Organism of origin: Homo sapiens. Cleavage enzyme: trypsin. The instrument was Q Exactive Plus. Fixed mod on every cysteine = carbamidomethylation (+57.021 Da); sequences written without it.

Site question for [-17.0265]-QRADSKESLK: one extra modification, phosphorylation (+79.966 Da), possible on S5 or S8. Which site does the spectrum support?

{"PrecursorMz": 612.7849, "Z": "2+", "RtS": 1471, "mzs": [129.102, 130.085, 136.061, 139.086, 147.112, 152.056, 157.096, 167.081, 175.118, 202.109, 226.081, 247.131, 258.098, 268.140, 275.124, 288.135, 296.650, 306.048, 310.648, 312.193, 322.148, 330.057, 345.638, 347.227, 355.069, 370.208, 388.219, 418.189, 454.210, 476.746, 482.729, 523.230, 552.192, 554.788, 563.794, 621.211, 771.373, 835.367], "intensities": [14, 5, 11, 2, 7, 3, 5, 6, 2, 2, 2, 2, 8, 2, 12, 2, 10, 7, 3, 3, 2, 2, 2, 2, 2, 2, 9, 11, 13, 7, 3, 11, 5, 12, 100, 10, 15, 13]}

S5 accounts for y3 at 347.227 and b5 at 621.211, which S8 cannot do. [-17.0265]-QRADS[+79.9663]KESLK, with S5 as the site.

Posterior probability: 95%
Fragment assignments: 563.794 [precursor-H3PO4^2], 771.373 [y6], 129.102 [y1-H2O], 454.210 [b4], 523.230 [b5-H3PO4], 621.211 [b5], 147.112 [y1], 130.085 [y1-NH3], 347.227 [y3], 268.140 [b2], 322.148 [b3-NH3]